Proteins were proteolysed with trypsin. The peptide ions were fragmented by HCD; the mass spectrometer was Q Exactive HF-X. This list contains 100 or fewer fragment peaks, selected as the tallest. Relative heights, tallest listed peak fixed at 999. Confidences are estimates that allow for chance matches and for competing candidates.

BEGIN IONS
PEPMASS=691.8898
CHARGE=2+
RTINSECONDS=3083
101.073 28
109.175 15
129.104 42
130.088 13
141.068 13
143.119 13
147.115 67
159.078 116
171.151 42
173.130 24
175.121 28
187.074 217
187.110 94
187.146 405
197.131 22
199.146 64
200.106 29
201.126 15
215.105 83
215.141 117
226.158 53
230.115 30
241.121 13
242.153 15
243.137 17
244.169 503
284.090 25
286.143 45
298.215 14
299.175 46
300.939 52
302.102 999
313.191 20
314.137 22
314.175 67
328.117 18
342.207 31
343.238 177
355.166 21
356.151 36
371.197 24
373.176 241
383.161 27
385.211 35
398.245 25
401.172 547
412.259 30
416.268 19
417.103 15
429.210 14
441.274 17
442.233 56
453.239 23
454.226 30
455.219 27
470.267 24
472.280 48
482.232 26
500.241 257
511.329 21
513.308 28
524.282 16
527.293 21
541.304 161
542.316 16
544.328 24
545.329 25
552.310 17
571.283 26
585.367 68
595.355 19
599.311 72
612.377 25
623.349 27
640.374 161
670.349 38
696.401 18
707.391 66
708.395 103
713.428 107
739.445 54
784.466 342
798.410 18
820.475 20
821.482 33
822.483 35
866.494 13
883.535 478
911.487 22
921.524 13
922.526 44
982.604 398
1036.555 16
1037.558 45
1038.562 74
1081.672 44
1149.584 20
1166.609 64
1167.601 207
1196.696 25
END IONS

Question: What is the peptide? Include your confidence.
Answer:
#1 DADVVVAQLEVPK 99%

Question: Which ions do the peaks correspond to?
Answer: 302.102 b3, 401.172 b4, 244.169 y2, 883.535 y8, 982.604 y9, 784.466 y7, 500.241 b5, 373.176 a4, 187.074 b2, 343.238 y3, 159.078 a2, 713.428 y6, 187.110 int. DV-CO, 215.105 int. DV, 599.311 b6, 585.367 y5, 314.175 int. DVV, 147.115 y1, 199.146 int. VV, 442.233 int. AQLE, 226.158 y2-H2O, 472.280 y4, 299.175 int. VAQ, 286.143 int. ADV, 1081.672 y10, 129.104 y1-H2O, 171.151 int. VV-CO, 670.349 b7, 385.211 int. ADVV, 342.207 int. LEV, 412.259 int. VAQL, 200.106 int. AQ, 101.073 immonium Q, 383.161 b4-H2O, 482.232 b5-H2O, 1196.696 y11, 284.090 b3-H2O, 398.245 int. VVAQ, 371.197 int. QLE, 470.267 int. QLEV, 197.131 int. VP, 911.487 b9, 313.191 int. AQL, 798.410 b8, 696.401 y6-NH3, 243.137 int. LE, 242.153 int. QL, 298.215 int. VVV, 130.088 y1-NH3
Another precursor seems to contribute: TIEDTIYQQLR, 2+, precursor 690.37. Ions: 175.121 y1, 215.141 b2, 416.268 y3, 544.328 y4, 707.391 y5, 820.475 y6, 921.524 y7, 1036.555 y8